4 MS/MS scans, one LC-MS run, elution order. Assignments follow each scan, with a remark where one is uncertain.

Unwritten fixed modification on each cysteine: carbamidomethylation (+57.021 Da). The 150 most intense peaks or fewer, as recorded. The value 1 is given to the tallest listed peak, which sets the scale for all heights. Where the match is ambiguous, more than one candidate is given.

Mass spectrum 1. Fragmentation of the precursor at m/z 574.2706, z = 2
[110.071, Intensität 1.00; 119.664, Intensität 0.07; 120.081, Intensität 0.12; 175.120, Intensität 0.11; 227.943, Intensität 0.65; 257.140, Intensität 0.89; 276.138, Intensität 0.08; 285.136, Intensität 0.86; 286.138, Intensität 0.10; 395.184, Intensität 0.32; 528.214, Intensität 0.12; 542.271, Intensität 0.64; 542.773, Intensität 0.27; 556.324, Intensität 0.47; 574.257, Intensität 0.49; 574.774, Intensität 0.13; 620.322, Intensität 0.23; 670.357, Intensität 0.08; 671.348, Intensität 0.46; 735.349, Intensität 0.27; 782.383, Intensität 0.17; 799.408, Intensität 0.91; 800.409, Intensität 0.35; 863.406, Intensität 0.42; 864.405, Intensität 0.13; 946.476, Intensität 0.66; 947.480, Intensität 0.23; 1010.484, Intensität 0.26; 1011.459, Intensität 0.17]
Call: HFQN(+0.98)GM(+15.99)AVAR (99%)
Mods: deamidation on N4 and oxidation on M6
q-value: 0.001
Explained peaks:
mz,ion
110.071,imm(H)
120.081,imm(F)
175.120,y1
257.140,a2
276.138,internal FQ
285.136,b2
286.138,b2 M+1
395.184,b3-H2O
542.271,precursor-CH4SO 2+
542.773,precursor-CH4SO 2+ M+1
556.324,y6-CH4SO
620.322,y6
671.348,y7-CH4SO
735.349,y7
799.408,y8-CH4SO
800.409,y8-CH4SO M+1
863.406,y8
864.405,y8 M+1
946.476,y9-CH4SO
947.480,y9-CH4SO M+1
1010.484,y9

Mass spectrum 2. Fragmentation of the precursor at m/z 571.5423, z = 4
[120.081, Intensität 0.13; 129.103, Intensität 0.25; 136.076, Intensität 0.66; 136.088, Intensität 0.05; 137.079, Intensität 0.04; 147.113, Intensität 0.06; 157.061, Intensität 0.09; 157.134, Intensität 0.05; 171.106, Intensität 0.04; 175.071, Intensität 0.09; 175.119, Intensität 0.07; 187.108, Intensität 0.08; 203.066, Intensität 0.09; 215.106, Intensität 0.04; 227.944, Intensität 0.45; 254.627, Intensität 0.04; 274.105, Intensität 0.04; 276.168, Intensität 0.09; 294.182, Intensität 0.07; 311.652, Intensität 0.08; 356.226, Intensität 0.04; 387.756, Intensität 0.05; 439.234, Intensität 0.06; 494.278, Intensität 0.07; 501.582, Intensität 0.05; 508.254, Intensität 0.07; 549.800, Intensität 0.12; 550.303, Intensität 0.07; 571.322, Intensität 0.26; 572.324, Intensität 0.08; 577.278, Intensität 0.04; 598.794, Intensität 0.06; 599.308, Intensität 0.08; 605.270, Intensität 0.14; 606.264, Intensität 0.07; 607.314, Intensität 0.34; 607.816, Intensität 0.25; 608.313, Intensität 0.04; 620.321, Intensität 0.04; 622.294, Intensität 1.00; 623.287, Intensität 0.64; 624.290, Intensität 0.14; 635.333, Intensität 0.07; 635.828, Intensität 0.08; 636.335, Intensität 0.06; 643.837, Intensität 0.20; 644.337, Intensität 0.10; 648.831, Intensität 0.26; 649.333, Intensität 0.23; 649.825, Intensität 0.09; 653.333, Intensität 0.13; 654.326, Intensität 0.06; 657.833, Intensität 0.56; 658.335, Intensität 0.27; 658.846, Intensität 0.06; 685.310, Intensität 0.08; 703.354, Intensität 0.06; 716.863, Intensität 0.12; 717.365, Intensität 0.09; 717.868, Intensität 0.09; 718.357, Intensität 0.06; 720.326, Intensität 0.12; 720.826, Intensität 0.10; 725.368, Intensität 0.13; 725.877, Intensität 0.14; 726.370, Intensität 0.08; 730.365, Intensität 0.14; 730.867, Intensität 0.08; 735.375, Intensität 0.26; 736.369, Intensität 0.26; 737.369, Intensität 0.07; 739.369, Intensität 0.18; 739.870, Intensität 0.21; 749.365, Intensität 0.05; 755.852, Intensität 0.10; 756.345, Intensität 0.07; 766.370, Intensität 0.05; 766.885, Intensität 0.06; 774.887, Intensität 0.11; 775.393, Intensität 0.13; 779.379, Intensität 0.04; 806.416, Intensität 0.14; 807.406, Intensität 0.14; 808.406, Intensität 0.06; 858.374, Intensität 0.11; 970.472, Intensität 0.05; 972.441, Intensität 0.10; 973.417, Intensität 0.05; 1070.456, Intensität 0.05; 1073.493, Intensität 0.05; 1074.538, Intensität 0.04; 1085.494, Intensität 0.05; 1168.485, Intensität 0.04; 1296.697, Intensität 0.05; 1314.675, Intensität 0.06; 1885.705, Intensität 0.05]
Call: KLNITRDEQDTYAINS(-18.01)YTR (85%); else another sequence or form (15%)
Mods: dehydration on S16
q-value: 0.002
Explained peaks:
mz,ion
136.076,imm(Y)
137.079,imm(Y) M+1
175.119,y1
254.627,y4 2+
276.168,y2
311.652,y5 2+
356.226,b3
439.234,y3
508.254,y4
549.800,b9 2+
550.303,b9 2+ M+1
598.794,b10-NH3 2+
605.270,y5-NH3
607.314,b10 2+
607.816,b10 2+ M+1
608.313,b10 2+ M+2
622.294,y5
648.831,b11-H2O 2+
649.333,b11-H2O 2+ M+1
657.833,b11 2+
658.335,b11 2+ M+1
718.357,y6-NH3
730.365,b12-H2O 2+
730.867,b12-H2O 2+ M+1
735.375,y6
739.369,b12 2+
739.870,b12 2+ M+1
766.370,b13-NH3 2+
774.887,b13 2+
775.393,b13 2+ M+1
806.416,y7
1314.675,b11

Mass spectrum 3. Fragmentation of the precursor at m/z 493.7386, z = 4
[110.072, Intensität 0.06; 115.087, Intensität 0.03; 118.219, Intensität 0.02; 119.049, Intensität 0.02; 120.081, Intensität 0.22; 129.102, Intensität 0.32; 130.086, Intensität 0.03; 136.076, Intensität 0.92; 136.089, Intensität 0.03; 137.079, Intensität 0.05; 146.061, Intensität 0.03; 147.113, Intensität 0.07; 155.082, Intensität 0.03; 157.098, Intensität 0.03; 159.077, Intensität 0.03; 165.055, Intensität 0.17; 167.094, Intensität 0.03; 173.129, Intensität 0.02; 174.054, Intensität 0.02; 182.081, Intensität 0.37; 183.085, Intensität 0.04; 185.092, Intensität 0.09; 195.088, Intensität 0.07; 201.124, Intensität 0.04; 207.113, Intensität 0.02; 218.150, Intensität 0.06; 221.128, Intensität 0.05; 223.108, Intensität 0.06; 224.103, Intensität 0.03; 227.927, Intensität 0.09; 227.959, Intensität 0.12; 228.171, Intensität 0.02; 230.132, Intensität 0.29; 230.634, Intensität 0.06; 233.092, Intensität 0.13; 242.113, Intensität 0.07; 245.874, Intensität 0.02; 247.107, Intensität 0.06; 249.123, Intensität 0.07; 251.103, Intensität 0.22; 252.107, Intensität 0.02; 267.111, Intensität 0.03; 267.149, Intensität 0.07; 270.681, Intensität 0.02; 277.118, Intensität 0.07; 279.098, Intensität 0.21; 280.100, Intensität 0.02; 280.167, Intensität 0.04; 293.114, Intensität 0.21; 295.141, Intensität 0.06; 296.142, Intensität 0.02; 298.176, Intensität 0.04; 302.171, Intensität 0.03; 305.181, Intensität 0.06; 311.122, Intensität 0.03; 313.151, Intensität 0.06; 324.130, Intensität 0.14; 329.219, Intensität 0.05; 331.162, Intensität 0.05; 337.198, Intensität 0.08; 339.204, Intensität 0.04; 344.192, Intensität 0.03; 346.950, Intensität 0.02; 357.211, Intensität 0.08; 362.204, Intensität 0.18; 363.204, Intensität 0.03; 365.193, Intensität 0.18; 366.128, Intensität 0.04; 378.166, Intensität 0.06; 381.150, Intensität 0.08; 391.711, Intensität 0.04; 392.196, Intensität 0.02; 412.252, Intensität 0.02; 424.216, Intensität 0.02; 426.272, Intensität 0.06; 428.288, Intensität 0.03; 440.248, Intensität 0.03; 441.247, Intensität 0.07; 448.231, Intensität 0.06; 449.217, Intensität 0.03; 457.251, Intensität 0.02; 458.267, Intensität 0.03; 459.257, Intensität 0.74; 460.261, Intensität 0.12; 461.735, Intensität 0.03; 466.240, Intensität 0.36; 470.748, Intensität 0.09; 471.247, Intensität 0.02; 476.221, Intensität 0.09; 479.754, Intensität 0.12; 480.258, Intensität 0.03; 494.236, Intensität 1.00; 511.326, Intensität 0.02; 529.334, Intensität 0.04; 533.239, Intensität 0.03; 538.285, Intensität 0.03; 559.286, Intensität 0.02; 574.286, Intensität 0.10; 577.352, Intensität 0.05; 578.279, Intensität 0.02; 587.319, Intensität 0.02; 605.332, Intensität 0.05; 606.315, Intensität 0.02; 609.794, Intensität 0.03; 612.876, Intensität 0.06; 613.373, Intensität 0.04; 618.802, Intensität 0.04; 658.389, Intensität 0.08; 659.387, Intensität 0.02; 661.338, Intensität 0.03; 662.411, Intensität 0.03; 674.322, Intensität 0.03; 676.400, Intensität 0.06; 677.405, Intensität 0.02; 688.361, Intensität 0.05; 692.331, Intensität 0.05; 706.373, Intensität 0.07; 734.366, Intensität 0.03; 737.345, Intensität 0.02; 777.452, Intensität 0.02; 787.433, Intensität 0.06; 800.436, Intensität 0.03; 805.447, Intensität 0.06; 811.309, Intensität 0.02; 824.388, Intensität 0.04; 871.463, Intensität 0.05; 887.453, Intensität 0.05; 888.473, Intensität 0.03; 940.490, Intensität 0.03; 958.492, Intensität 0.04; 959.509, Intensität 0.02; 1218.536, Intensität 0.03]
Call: YDPSLKPWSASYDPGSAK picked at isotope +3 (90%)
Mods: none
Explained peaks:
mz,ion
129.102,y1-H2O
130.086,y1-NH3
136.076,imm(Y)
137.079,imm(Y) M+1
147.113,y1
201.124,y2-NH3
218.150,y2
221.128,y5-H2O 2+
224.103,internal PGS-H2O
230.132,y5 2+
230.634,y5 2+ M+1
242.113,internal PGS
251.103,a2
252.107,a2 M+1
279.098,b2
280.100,b2 M+1
280.167,internal PSL-H2O
298.176,internal PSL
305.181,y3
313.151,internal PGSA
329.219,internal SLK
344.192,y4-H2O
362.204,y4
363.204,y4 M+1
366.128,internal SYD
426.272,internal PSLK
441.247,y5-H2O
459.257,y5
460.261,y5 M+1
574.286,y6
737.345,y7

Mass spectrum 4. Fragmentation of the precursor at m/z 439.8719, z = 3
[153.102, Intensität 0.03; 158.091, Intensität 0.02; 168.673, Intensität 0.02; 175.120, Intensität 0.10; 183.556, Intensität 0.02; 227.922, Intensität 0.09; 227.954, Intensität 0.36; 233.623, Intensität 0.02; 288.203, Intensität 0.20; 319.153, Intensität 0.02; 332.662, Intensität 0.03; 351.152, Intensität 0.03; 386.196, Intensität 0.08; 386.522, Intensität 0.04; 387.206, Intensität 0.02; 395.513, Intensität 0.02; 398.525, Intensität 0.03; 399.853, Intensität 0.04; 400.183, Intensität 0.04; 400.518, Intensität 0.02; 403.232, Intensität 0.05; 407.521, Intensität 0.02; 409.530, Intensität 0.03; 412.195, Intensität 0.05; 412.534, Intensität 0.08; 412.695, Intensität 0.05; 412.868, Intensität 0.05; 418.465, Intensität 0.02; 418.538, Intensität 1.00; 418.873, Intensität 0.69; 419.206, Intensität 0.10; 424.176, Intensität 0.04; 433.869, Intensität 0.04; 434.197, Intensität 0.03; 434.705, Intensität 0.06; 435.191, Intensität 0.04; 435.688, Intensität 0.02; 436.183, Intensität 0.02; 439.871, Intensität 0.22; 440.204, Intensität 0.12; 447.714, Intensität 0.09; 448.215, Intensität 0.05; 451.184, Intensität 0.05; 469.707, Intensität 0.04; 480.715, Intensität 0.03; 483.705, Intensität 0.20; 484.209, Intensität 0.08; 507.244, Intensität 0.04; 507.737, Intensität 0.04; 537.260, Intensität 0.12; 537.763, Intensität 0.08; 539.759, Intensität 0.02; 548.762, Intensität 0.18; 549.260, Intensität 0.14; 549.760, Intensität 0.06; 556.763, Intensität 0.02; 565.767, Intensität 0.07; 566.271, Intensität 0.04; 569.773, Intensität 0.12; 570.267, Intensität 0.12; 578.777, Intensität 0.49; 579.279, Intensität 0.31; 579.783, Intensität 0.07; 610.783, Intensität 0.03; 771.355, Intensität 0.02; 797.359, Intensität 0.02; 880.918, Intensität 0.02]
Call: PM(+15.99)ILGYWDLR, carrying a calcium ion in place of two protons (+37.947 Da) at an undetermined site (40%); else another sequence or form (60%)
Explained peaks:
mz,ion
158.091,y1-NH3
175.120,y1
288.203,y2
407.521,y9 3+
418.538,precursor-CH4SO 3+
418.873,precursor-CH4SO 3+ M+1
419.206,precursor-CH4SO 3+ M+2
424.176,y6 2+
433.869,precursor-H2O 3+
434.197,precursor-NH3 3+
439.871,precursor 3+
440.204,precursor 3+ M+1
480.715,y7 2+
537.260,y8 2+
537.763,y8 2+ M+1
578.777,y9-CH4SO 2+
579.279,y9-CH4SO 2+ M+1
579.783,y9-CH4SO 2+ M+2
610.783,y9 2+

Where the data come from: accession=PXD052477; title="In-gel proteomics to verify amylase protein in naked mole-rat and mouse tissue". The study's record names Mus musculus and Heterocephalus glaber. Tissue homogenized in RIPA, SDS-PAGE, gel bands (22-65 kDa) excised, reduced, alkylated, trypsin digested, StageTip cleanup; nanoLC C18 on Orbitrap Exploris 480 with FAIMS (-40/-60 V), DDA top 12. Experimental condition: extract: in-gel tryptic digest. Proteolysis: trypsin. Acquisition: HCD on Orbitrap Exploris 480.